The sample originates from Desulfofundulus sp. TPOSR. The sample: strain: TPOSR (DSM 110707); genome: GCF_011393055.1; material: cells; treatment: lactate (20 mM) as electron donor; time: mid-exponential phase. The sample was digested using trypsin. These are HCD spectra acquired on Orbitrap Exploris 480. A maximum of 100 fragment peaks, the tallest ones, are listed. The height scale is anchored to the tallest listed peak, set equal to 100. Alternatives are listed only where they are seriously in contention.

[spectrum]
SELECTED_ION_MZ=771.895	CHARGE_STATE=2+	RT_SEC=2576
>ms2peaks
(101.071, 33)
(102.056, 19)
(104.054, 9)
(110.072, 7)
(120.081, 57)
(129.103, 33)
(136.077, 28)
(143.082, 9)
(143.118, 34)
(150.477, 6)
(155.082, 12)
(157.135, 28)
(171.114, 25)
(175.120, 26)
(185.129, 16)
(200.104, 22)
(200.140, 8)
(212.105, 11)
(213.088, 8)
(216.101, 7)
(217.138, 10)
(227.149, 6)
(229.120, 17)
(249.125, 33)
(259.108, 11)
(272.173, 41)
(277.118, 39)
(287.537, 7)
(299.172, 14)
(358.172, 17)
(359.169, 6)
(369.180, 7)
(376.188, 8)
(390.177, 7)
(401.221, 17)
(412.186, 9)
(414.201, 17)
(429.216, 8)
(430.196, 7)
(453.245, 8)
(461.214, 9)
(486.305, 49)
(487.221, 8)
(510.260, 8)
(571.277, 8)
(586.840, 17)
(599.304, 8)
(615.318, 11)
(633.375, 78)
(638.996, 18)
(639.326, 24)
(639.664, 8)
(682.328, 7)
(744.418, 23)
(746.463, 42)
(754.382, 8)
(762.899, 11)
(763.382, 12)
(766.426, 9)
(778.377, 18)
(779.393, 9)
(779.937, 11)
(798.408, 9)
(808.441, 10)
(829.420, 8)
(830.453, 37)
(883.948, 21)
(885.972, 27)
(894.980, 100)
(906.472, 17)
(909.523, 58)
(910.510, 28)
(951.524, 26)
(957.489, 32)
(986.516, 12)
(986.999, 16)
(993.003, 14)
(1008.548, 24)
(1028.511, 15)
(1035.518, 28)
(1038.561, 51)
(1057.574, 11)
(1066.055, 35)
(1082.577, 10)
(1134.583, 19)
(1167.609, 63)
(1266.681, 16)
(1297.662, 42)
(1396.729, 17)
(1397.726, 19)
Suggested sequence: EFVEEYIFPTLR (very likely, 90%)
Elemental formula: C74H107N15O21; Protein match: Argininosuccinate synthase (argG, A0A1M6J1U4); Measured neutral mass: 1541.775 Da; Residues whose order the peaks leave open: E1-F2, P9-L11
What each peak is: a_1 at 102.056, imm F at 120.081, imm Y at 136.077, y_1 at 175.120, a_2 at 249.125, b_2-H2O at 259.108, b_2 at 277.118, b_3 at 376.188, y_4 at 486.305, b_4-H2O at 487.221, y_5 at 633.375, y_6 at 746.463, prec-H2O^2 at 762.899, prec-NH3^2 at 763.382, y_7 at 909.523, y_8 at 1038.561, y_9 at 1167.609, y_10 at 1266.681, y_11-NH3 at 1396.729, y_11-NH3 M+1 at 1397.726